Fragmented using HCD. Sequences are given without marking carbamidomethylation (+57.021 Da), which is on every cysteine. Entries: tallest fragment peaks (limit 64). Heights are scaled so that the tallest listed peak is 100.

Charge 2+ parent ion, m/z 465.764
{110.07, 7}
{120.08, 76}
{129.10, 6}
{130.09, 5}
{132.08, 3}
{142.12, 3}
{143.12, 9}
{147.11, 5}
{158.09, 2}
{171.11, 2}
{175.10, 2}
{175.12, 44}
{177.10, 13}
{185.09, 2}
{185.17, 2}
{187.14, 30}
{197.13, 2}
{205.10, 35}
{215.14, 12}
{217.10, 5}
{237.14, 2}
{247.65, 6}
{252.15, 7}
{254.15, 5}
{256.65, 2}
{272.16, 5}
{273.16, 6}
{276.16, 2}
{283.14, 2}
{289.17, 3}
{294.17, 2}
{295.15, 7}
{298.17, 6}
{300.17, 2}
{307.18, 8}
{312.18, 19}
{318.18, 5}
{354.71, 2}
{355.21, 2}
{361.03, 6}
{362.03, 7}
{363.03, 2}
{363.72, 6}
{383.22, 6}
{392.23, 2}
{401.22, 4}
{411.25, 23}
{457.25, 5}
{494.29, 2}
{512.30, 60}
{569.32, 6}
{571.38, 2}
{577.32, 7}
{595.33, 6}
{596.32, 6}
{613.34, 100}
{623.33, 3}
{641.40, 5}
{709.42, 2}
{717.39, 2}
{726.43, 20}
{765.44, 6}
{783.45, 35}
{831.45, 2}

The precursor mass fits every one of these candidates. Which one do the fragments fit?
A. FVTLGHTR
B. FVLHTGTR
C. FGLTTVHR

Candidate C: FGLTTVHR.

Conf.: very strong, 99%
Fragment matches:
y1 +R: 175.12
y2 +H: 312.18
y3 +V: 411.25
y4 +T: 512.30
y4 2+: 256.65
y5 +T: 613.34
y5 2+: 307.18
y6 +L: 726.43
y6 2+: 363.72
y7 +G: 783.45
y7 2+: 392.23
b2 +FG: 205.10
b3 +L: 318.18
y1-NH3: 158.09
y2-H2O: 294.17
y2-NH3: 295.15
y4-H2O: 494.29
y4-H2O 2+: 247.65
y5-H2O: 595.33
y5-H2O 2+: 298.17
y6-H2O 2+: 354.71
y7-H2O: 765.44
y7-H2O 2+: 383.22
b3-H2O: 300.17
b4-H2O: 401.22
a2: 177.10
parent-NH3 2+: 457.25
internal-GL-CO: 143.12
internal-GL: 171.11
internal-LT-CO: 187.14
internal-LT-H2O: 197.13
internal-LT: 215.14
internal-VH: 237.14
internal-GLT-H2O: 254.15
internal-GLT: 272.16
H immonium: 110.07
F immonium: 120.08